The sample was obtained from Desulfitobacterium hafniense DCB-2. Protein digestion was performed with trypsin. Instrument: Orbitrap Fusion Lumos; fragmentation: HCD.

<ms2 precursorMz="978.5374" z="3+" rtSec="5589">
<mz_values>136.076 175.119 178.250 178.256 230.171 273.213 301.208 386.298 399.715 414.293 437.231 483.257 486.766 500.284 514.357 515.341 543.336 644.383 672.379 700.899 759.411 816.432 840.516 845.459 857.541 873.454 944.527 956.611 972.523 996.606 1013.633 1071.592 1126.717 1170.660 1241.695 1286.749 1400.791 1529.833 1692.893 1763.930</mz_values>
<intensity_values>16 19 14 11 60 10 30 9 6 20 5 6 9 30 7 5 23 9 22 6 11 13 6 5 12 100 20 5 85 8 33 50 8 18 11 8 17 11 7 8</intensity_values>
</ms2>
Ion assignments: 136.076 Y immonium, 175.119 y1, 230.171 intact tag, 273.213 a1, 301.208 b1, 386.298 a2, 414.293 b2, 483.257 y4-NH3, 500.284 y4, 514.357 internal GVK(+229.16), 515.341 a3, 543.336 b3, 644.383 a4, 672.379 b4, 700.899 y10++, 759.411 b5, 816.432 b6, 840.516 y5-NH3, 845.459 a7, 857.541 y5, 873.454 b7, 944.527 a8, 956.611 y6, 972.523 b8, 996.606 y7-NH3, 1013.633 y7, 1071.592 b9, 1126.717 y8, 1170.660 b10, 1241.695 b11, 1286.749 y9, 1400.791 y10, 1529.833 y11, 1692.893 y12, 1763.930 y13
Possible peptides: {"(+229.16)-AIEESGGVVVAYENC(+57.02)IGVK(+229.16)PVER": "secure, 99%"}
Chemical formula: C123[13C]8H215N31[15N]2O40S; Error: +5.8 ppm; Intensity explained: 94%; Bond coverage: 20 of 22; Protein: 2-hydroxyglutaryl-CoA dehydratase D-component (Dhaf_3912, B8FSD9); Species: Desulfitobacterium hafniense; Neutral mass: 2932.590 Da; Residues the ladder does not order: P20-E22